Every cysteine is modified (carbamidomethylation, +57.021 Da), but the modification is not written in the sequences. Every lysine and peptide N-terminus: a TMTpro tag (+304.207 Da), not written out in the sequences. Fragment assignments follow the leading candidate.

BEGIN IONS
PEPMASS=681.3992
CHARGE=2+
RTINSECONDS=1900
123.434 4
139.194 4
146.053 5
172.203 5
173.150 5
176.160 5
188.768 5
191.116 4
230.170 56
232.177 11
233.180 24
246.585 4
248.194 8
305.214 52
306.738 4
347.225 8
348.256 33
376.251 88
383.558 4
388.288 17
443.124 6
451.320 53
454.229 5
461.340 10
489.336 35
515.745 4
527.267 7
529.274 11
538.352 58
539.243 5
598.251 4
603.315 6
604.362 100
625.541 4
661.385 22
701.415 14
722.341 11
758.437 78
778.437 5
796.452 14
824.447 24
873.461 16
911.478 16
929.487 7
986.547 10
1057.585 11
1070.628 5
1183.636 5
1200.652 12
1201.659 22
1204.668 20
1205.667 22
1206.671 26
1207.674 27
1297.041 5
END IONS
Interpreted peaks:
451.320  y1+ +K
538.352  y2+ +S
701.415  y3+ +Y
758.437  y4+ +G
873.461  y5+ +D
986.547  y6+ +L
376.251  b1+ +A
489.336  b2+ +L
604.362  b3+ +D
661.385  b4+ +G
824.447  b5+ +Y
911.478  b6+ +S
348.256  a1+
461.340  a2+
796.452  a5+
305.214  tag ion
Call: ALDGYSK (confidence 99%)
Molecular formula: C49[13C]14H102N10[15N]4O18; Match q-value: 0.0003; Order taken from the database: none

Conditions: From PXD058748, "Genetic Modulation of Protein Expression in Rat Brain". Species: Rattus norvegicus. Sample conditions: material: whole brain. Peptides were generated by digestion with trypsin. For these measurements the instrument was Orbitrap Fusion and fragmentation was done by HCD.